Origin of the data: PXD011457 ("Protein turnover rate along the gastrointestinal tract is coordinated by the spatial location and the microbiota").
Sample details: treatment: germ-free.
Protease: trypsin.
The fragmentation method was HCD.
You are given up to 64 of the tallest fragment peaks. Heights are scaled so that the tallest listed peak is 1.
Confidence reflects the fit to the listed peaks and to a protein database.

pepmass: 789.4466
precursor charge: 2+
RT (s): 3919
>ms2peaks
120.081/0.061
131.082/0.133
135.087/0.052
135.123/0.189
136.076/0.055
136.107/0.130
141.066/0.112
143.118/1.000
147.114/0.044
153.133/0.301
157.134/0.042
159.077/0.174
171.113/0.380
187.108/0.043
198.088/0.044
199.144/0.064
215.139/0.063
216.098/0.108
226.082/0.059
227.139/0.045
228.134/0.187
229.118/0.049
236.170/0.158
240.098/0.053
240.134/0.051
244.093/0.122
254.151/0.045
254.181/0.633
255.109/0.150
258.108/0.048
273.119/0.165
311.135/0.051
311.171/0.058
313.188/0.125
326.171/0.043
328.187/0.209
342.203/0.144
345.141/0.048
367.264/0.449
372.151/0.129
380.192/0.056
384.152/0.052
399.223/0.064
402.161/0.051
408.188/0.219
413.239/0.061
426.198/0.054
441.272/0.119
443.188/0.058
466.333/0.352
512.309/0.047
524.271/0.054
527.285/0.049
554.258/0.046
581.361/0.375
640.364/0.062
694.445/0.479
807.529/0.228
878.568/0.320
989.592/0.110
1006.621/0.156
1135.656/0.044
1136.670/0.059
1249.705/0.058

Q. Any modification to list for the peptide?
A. Yes, record a heavy SILAC label on K15.

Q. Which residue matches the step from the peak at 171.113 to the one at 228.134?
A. Gap of 57.021 observed, consistent with residue mass 57.021 for glycine (G).

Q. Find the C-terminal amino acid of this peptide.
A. K, lysine.

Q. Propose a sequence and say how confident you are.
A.
1. GIGTNEQAIIDVLTK[Label:13C(6)] (secure, 99%)

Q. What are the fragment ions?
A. 153.133 y1, 254.181 y2, 367.264 y3, 466.333 y4, 581.361 y5, 694.445 y6, 807.529 y7, 878.568 y8, 1006.621 y9, 1249.705 y11, 171.113 b2, 228.134 b3, 135.123 y1-H2O, 136.107 y1-NH3, 236.170 y2-H2O, 989.592 y9-NH3, 311.171 b4-H2O, 426.198 b5-NH3, 554.258 b6-H2O, 143.118 a2, 131.082 int(GT-CO), 141.066 int(GT-H2O), 159.077 int(GT), 198.088 int(TN-H2O), 215.139 int(LT), 216.098 int(TN), 226.082 int(NE-H2O), 229.118 int(ID), 240.098 int(EQ-H2O), 244.093 int(NE), 255.109 int(GTN-H2O), 258.108 int(EQ), 273.119 int(GTN), 313.188 int(QAI), 328.187 int(IDV), 342.203 int(IID), 345.141 int(TNE), 372.151 int(NEQ), 402.161 int(GTNE), 413.239 int(AIID), 441.272 int(IIDV), 443.188 int(NEQA)

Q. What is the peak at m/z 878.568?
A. m/z 878.568 is assigned as y8, that is, the last 8 residues (AIIDVLTK), charge 1+.

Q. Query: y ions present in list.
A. y1, y2, y3, y4, y5, y6, y7, y8, y9 and y11.